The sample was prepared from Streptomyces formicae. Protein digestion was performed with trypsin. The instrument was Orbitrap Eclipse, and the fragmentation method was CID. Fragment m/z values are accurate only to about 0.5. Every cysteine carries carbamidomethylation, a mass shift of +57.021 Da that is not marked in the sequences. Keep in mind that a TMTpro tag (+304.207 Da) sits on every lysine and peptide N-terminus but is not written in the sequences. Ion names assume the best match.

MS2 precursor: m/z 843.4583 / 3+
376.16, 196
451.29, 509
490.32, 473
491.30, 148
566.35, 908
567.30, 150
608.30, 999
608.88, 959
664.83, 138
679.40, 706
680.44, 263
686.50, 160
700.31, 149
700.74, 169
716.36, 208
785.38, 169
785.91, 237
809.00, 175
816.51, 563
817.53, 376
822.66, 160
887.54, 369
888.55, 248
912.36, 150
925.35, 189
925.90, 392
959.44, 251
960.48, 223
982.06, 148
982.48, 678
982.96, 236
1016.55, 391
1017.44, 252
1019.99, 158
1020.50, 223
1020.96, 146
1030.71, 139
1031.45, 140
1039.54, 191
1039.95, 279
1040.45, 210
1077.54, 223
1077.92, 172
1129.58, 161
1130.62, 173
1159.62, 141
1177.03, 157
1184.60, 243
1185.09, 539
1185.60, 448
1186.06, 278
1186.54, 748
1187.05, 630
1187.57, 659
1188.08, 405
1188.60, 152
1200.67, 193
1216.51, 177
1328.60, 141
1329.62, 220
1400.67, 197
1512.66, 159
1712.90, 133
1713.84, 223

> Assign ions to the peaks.
451.29 y1 +K
566.35 y2 +D
679.40 y3 +L
816.51 y4 +H
887.54 y5 +A
1016.55 y6 +E
1129.58 y7 +I
1200.67 y8 +A
785.91 y12^2
1020.50 y16^2
1077.54 y17^2 +N
376.16 b1 +A
490.32 b2 +N
716.36 b4 +PE
959.44 b6 +QD
608.30 b9^2 +AQG
1328.60 b10 +I
664.83 b10^2
700.74 b11^2 +A
1512.66 b12 +I
1712.90 b14 +EA
925.90 b15^2 +H
982.48 b16^2 +L
1039.95 b17^2 +D
1030.71 b17-H2O^2 or b7
491.30 b2+i
567.30 y2+i
680.44 y3+i
817.53 y4+i
888.55 y5+i
1017.44 y6+i

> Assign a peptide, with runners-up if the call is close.
ANPEQDAQGIAIEAHLDK
Certainty: confident, 99%

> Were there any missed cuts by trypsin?
None were missed.

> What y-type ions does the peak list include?
y1, y2, y3, y4, y5, y6, y7, y8, y12, y16 and y17.

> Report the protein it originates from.
Translation initiation factor IF-2 (infB, A0A291QGN2), residues 281 to 298.

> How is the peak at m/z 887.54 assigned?
Ion: y5. m/z: 887.54. Corresponds to the last 5 residues (AHLDK), charge 1+.